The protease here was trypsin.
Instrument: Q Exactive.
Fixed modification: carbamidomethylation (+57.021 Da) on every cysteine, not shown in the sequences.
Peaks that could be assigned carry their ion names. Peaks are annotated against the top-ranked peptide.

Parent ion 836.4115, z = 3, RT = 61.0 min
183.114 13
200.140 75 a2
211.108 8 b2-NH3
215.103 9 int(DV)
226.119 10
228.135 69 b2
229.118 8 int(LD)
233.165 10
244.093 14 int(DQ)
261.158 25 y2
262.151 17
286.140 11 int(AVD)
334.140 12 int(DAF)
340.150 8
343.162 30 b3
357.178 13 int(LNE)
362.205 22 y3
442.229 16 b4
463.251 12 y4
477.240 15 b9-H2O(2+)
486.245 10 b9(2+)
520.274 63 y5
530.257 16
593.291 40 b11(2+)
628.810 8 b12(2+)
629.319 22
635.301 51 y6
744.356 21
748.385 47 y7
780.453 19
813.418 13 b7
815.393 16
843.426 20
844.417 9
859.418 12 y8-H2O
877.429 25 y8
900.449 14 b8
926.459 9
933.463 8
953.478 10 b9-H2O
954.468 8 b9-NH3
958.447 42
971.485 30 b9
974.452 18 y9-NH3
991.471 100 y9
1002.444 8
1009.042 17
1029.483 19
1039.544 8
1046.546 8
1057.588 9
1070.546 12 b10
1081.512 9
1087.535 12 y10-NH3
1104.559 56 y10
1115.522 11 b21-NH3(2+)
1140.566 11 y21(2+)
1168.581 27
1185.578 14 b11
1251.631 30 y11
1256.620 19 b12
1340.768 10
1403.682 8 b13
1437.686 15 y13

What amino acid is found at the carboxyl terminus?
That is lysine (K).

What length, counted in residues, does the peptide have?
Residues: 23.

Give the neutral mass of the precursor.
That works out to 2506.213 Da: (m/z − 1.00728) × 3.

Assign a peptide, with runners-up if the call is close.
NLDVKDQSAVDAFLNELDGTTNK, probability 99%

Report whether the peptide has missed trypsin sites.
1 skipped, after K5.

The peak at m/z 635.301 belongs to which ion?
The m/z 635.301 peak is y6, meaning the last 6 residues (DGTTNK), charge 1+.